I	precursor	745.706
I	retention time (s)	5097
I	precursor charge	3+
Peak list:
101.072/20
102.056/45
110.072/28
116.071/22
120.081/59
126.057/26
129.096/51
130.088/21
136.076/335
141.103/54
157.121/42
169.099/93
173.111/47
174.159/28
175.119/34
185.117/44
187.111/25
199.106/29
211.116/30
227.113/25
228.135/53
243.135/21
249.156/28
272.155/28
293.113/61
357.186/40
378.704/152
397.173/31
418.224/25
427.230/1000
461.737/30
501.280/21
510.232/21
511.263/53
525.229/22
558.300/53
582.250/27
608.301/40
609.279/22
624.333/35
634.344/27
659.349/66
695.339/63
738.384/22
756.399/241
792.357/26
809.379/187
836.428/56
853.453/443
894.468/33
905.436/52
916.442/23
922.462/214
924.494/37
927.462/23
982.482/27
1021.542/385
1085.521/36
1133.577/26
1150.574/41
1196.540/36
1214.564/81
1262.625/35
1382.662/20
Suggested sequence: SPNPEGINIYEPAPPTGPTQR
How sure: firm
Monoisotopic mass: 2234.0968 Da; Cleavages seen: 14 of 20; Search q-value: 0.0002; Source protein: F-box only protein 50 (NCCRP1, Q6ZVX7); Species: Homo sapiens; Measured neutral mass: 2234.096 Da; Order taken from the database: S1-E5, P18-Q20
Fragment matches:
y8^2+	427.230
y8	853.453
y10	1021.542
imm(Y)	136.076
y7	756.399
b9	922.462
b8	809.379
y7^2+	378.704
int. PA	169.099
b11	1214.564
y6	659.349
b7	695.339
int. YE	293.113
y8-NH3	836.428
int. PA-CO	141.103
int. IN	228.135
y5	558.300
b9-NH3	905.436
imm(E)	102.056
y11	1150.574
int. PNPEGI	608.301
y9	924.494
b10	1085.521
int. PEGINI	624.333
y1	175.119
a9	894.468
b6	582.250
b8-NH3	792.357
y8-H2O^2+	418.224
b5	525.229
y7-H2O	738.384
y4	501.280
b13	1382.662
imm(Q)	101.072

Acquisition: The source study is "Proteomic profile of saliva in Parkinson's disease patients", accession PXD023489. Sample source (organism): Homo sapiens. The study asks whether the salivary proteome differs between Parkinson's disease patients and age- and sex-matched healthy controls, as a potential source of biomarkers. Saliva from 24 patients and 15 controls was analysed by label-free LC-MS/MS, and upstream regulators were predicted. Saliva in urea buffer, reduced with TCEP, alkylated with IAA, SP3 bead cleanup, trypsin/Lys-C digestion; nanoAcquity BEH C18 nanoLC (160 min gradient) coupled to Q Exactive, data-dependent top-12, label-free. Sample conditions: material: saliva. Proteins were proteolysed with trypsin. The peptides were measured on Q Exactive.